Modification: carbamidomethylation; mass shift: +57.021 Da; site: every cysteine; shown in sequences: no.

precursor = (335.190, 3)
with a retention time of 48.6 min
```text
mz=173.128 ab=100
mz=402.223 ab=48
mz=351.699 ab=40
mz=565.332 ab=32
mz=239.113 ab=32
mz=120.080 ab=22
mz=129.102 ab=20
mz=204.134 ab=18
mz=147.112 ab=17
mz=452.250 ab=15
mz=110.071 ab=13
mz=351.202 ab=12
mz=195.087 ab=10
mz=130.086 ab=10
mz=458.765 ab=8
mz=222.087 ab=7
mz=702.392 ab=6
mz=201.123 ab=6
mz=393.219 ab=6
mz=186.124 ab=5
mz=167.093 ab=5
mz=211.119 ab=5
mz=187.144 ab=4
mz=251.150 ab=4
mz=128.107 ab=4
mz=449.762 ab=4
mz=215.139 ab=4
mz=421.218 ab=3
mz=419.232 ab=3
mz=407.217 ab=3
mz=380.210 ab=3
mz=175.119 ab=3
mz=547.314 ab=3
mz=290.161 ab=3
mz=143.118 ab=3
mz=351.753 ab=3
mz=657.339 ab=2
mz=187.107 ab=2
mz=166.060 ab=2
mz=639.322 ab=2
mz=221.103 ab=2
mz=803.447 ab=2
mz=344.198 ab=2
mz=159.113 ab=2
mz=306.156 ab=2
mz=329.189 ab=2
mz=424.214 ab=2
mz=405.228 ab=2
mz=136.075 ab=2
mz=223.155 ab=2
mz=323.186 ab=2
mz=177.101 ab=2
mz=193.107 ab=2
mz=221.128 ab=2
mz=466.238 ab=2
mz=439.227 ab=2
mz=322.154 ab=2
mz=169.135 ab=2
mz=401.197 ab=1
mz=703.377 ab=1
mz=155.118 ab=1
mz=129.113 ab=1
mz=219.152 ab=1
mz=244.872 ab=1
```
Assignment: SLTHLTFGK - 0.99
Elemental formula: C46H74N12O13; Calculated mass: 1002.5498 Da; Explained intensity: 84%; Bonds covered: 8 of 8; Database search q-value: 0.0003; Termini: one end was not made by the enzyme
Annotated peaks: 110.071 imm(H); 120.080 imm(F); 129.102 y1-H2O; 130.086 y1-NH3; 147.112 y1; 173.128 a2; 186.124 y2-H2O; 187.107 y2-NH3; 187.144 internal LT-CO; 201.123 b2; 204.134 y2; 211.119 internal TH-CO; 215.139 internal LT; 221.103 internal TH-H2O; 223.155 internal HL-CO; 239.113 internal TH; 251.150 internal HL; 329.189 parent-H2O 3+; 351.202 y3; 351.699 y6 2+; 393.219 y7-H2O 2+; 402.223 y7 2+; 421.218 b4-H2O; 439.227 b4; 449.762 y8-H2O 2+; 452.250 y4; 458.765 y8 2+; 565.332 y5; 702.392 y6; 803.447 y7

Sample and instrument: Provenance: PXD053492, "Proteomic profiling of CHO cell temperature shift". The sample under study is from Cricetulus griseus. Sample details: strain: CHO-K1 (monoclonal antibody producing); material: cells; medium: SFM-II; treatment: 37 °C (no shift). The protease used was trypsin. Fragmentation by HCD; spectra measured on Orbitrap Eclipse.